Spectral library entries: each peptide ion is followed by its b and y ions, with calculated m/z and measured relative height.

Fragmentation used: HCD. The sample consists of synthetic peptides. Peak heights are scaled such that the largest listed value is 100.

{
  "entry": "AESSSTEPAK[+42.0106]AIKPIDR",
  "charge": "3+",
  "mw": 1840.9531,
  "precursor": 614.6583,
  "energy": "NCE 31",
  "x": [175.119, 201.087, 288.119, 491.806, 500.283, 527.324, 575.851, 628.378, 640.372, 690.896, 734.412, 741.462, 777.928, 812.499, 821.444, 982.604, 1053.641, 1150.694, 1279.737],
  "y": [9, 39, 8, 4, 24, 3, 100, 12, 15, 28, 33, 11, 24, 17, 56, 5, 2, 29, 2],
  "label": ["y1", "b2", "b3", "y8++", "y4", "y9++", "y10++", "y5", "y11++", "y12++", "y13++", "y6", "y14++", "y7", "y15++", "y8", "y9", "y10", "y11"]
}

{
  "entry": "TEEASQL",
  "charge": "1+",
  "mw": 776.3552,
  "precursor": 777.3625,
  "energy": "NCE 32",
  "x": [231.098, 260.160, 347.193, 360.140, 431.177, 518.209],
  "y": [100, 30, 24, 87, 51, 12],
  "label": ["b2", "y2", "y3", "b3", "b4", "b5"]
}

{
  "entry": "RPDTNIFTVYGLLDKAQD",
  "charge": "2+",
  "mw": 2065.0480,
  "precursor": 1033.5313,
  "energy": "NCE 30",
  "x": [254.161, 262.103, 333.140, 369.188, 461.235, 522.777, 576.262, 604.309, 632.820, 689.346, 697.363, 844.431, 859.452, 902.983, 945.479, 967.013, 1022.515, 1044.547, 1121.584, 1207.611, 1264.632, 1377.716, 1490.800, 1605.827],
  "y": [33, 10, 5, 43, 62, 10, 48, 10, 33, 29, 19, 24, 29, 100, 29, 52, 24, 62, 10, 48, 38, 52, 38, 29],
  "label": ["b2", "y2", "y3", "b3", "y4", "b9++", "y5", "b10++", "b11++", "y6", "b6", "b7", "y8", "b16++", "b8", "b17++", "y9", "b9", "y10", "b10", "b11", "b12", "b13", "b14"]
}

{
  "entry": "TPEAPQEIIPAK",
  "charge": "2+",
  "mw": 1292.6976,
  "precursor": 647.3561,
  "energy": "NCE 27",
  "x": [147.113, 199.108, 218.150, 315.203, 328.150, 399.187, 428.287, 448.266, 483.785, 541.371, 548.306, 596.832, 624.299, 670.413, 753.341, 798.472, 866.425, 895.525, 966.562, 979.509, 1095.604, 1147.599, 1192.657],
  "y": [9, 26, 4, 97, 31, 47, 15, 25, 6, 5, 2, 59, 2, 4, 5, 4, 15, 100, 29, 30, 21, 2, 1],
  "label": ["y1", "b2", "y2", "y3", "b3", "b4", "y4", "y8++", "y9++", "y5", "y10++", "y11++", "b6", "y6", "b7", "y7", "b8", "y8", "y9", "b9", "y10", "b11", "y11"]
}

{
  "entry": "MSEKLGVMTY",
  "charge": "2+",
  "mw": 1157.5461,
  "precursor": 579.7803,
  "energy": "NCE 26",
  "x": [182.081, 219.080, 283.129, 414.169, 438.720, 476.217, 489.243, 589.301, 646.323, 745.391, 811.438, 876.432, 940.481, 977.479, 1027.513],
  "y": [79, 19, 100, 13, 9, 5, 27, 12, 6, 50, 14, 81, 33, 50, 69],
  "label": ["y1", "b2", "y2", "y3", "b8++", "b4", "b9++", "b5", "b6", "b7", "y7", "b8", "y8", "b9", "y9"]
}

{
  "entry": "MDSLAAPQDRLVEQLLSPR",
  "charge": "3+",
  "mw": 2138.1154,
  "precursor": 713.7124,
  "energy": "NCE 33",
  "x": [175.119, 247.075, 334.107, 359.204, 472.288, 518.228, 585.372, 605.867, 649.332, 775.936, 811.455, 834.425, 842.473, 846.973, 903.515, 947.031, 1004.545],
  "y": [9, 22, 21, 7, 5, 4, 5, 9, 3, 91, 67, 3, 5, 100, 17, 45, 29],
  "label": ["y1", "b2", "b3", "y3", "y4", "b5", "y5", "y10++", "b12++", "y13++", "y14++", "b15++", "y7", "y15++", "y16++", "y17++", "y18++"]
}

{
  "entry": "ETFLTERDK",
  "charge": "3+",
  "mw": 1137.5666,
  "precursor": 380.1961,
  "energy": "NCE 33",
  "x": [147.113, 231.098, 262.140, 274.145, 324.669, 381.211, 418.241, 454.745, 547.283, 648.331, 761.415, 908.484],
  "y": [16, 3, 3, 3, 34, 19, 14, 4, 36, 100, 24, 2],
  "label": ["y1", "b2", "y2", "y4++", "y5++", "y6++", "y3", "y7++", "y4", "y5", "y6", "y7"]
}